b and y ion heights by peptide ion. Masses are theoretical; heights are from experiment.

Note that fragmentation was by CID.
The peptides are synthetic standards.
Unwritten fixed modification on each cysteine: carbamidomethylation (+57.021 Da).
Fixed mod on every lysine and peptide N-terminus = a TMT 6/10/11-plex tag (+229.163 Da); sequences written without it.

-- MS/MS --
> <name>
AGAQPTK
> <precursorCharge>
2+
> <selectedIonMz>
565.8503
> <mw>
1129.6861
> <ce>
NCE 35
#mz height ion
301.207 2099 b_1
351.721 500 y_4^2
358.229 1600 b_2
376.276 3501 y_1
415.750 200 y_6^2
429.266 4199 b_3
477.323 1300 y_2
574.376 9999 y_3
654.377 200 b_5
702.435 1600 y_4
755.425 1300 b_6
773.472 2099 y_5
830.493 3899 y_6

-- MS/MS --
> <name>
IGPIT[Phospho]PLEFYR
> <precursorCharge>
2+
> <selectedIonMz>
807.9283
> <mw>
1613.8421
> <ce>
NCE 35
#mz height ion
338.182 200 y_2
343.254 800 b_1
400.276 700 b_2
485.251 1600 y_3
610.413 600 b_4
614.293 800 y_4
636.805 200 y_10^2
727.377 100 y_5
791.427 300 b_5
824.430 9999 y_6
1001.563 400 b_7
1005.444 200 y_7
1118.528 200 y_8
1130.606 900 b_8
1215.581 400 y_9
1272.602 700 y_10
1277.674 200 b_9
1440.738 200 b_10

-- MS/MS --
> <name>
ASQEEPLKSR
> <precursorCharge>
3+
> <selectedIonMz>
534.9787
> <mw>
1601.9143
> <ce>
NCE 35
#mz height ion
175.119 370 y_1
262.151 370 y_2
301.207 370 b_1
366.750 123 y_4^2
388.239 370 b_2
415.276 9999 y_5^2
479.798 2223 y_6^2
516.298 1234 b_3
544.319 247 y_7^2
608.348 247 y_8^2
619.409 247 y_3
645.341 2592 b_4
651.864 741 y_9^2
671.393 988 b_8^2
714.909 1111 b_9^2
774.383 3457 b_5
829.546 370 y_5

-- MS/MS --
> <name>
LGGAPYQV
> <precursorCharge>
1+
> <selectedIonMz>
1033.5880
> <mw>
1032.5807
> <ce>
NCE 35
#mz height ion
343.254 1100 b_1
400.276 1300 b_2
457.297 3798 b_3
506.261 1500 y_4
528.334 9901 b_4
577.298 300 y_5
625.387 500 b_5
691.341 600 y_7
788.450 3601 b_6
916.509 9999 b_7

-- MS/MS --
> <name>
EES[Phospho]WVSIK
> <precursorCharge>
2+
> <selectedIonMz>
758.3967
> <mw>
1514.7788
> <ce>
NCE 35
#mz height ion
338.234 200 y_4^2
359.213 1899 b_1
376.276 9999 y_1
431.273 300 y_5^2
488.255 3899 b_2
489.360 3601 y_2
514.773 300 y_6^2
576.392 6498 y_3
579.294 600 y_7^2
655.254 2500 b_3
675.460 3100 y_4
841.333 600 b_4
861.540 7997 y_5
940.401 4299 b_5
1027.433 800 b_6
1028.538 1600 y_6
1140.518 1600 b_7
1157.581 300 y_7

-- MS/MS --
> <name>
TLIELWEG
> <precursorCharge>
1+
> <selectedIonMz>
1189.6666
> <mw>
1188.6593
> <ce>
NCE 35
#mz height ion
444.302 1300 b_2
557.386 2300 b_3
686.429 7699 b_4
799.513 9999 b_5
985.592 6699 b_6
1114.635 9799 b_7

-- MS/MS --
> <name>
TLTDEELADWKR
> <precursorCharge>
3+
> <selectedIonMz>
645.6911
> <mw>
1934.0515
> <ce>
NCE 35
#mz height ion
266.692 200 y_2^2
331.218 600 b_1
359.732 9999 y_3^2
417.245 600 y_4^2
444.302 800 b_2
452.764 300 y_5^2
509.306 5800 y_6^2
532.377 300 y_2
545.350 700 b_3
573.827 3000 y_7^2
638.348 4699 y_8^2
660.377 4499 b_4
695.862 500 y_9^2
718.456 1000 y_3
746.386 1200 y_10^2
789.419 1700 b_5
802.928 2199 y_11^2
833.483 300 y_4
880.977 3100 b_11^2
904.520 400 y_5
918.462 3401 b_6
1017.604 200 y_6
1031.546 500 b_7
1102.583 500 b_8
1217.610 3401 b_9